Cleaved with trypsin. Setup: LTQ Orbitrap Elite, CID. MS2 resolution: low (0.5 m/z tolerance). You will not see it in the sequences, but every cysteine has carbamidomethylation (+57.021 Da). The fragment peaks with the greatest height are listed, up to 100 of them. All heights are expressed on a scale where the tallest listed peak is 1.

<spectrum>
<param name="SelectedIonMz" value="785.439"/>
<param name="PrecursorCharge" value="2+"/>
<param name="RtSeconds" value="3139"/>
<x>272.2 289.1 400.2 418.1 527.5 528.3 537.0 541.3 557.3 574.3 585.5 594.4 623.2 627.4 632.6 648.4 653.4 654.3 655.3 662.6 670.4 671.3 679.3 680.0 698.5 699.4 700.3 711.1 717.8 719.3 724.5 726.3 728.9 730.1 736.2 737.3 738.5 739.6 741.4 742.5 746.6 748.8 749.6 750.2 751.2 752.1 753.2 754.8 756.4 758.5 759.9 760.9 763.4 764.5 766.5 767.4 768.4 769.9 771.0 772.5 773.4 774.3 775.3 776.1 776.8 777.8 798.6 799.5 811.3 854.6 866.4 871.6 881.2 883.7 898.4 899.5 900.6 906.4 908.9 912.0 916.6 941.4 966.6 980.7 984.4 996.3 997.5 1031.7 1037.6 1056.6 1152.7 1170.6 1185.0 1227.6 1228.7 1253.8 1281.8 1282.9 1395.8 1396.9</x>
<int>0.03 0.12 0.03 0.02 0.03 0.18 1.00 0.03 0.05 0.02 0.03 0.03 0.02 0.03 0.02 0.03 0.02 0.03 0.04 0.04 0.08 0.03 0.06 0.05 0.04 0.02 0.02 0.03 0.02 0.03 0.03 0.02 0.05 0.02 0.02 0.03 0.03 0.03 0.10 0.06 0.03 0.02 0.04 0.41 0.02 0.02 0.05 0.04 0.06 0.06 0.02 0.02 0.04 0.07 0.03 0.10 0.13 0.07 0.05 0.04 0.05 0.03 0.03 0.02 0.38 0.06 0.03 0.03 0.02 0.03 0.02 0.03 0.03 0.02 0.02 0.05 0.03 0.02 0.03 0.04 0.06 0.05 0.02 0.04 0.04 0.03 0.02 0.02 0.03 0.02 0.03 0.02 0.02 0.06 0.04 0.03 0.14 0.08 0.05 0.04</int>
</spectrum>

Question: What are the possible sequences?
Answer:
  LVLGDNSLAIRENR, probability 99%

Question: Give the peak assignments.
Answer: {"y9++": 537.0, "precursor-H2O++": 776.8, "b12": 1281.8, "y2": 289.1, "y6-NH3": 741.4, "y5-NH3 or y12-H2O++": 670.4, "b12 isotope": 1282.9, "y11-NH3": 1227.6, "y6": 758.5, "y6-NH3 isotope": 742.5, "y4-NH3": 557.3, "b13": 1395.8, "y11-NH3 isotope": 1228.7, "b13 isotope": 1396.9, "y7-NH3": 854.6, "b11": 1152.7, "y7": 871.6, "y2-NH3": 272.2, "y10-NH3": 1170.6, "y4": 574.3, "y3": 418.1}

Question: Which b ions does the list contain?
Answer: b11, b12 and b13.

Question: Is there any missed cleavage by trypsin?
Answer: Yes, 1: after R11.